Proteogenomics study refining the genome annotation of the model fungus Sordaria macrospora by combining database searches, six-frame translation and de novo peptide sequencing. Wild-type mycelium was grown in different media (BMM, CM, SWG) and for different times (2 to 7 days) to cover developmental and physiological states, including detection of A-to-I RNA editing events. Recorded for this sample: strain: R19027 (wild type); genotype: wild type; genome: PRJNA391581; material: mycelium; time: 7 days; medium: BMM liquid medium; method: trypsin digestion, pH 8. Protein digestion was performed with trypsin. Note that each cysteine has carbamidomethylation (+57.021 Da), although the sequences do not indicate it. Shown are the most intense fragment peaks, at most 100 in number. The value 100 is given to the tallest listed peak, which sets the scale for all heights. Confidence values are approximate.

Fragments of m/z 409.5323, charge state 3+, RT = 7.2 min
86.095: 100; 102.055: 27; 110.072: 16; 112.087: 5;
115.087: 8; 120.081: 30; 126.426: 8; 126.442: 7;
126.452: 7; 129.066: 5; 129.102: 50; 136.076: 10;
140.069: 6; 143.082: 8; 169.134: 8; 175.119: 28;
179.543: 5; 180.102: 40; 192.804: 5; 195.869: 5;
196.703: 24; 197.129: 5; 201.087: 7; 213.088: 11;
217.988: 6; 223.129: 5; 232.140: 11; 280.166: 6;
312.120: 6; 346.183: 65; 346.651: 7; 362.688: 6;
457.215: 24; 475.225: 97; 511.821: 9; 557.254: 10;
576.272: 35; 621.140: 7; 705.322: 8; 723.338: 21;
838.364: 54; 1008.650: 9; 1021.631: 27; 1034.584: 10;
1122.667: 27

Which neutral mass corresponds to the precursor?
1225.575 Da. Working: subtract the proton mass 1.00728 from the m/z, then multiply by 3.

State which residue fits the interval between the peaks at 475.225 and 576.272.
With a residue mass of 101.048, threonine (T) matches the gap of 101.047.

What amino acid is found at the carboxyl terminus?
It is arginine (R).

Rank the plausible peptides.
1. LM(ox)KDFTENGR (prob. 0.99)

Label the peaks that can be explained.
mz,ion
86.10,Imm-L/I
102.06,Imm-E
112.09,Imm-R-NH3
120.08,Imm-F
175.12,y1
197.13,b2-CH4SO
232.14,y2
346.18,y3
457.22,y4-H2O
475.23,y4
557.25,y9++
576.27,y5
705.32,y6-H2O
723.34,y6
838.36,y7

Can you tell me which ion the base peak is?
The peak at m/z 86.095 is assigned to Imm-L/I, which represents the immonium ion of leucine or isoleucine.

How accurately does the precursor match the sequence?
That is an error of -0.9 ppm, since the calculated m/z is 409.5327.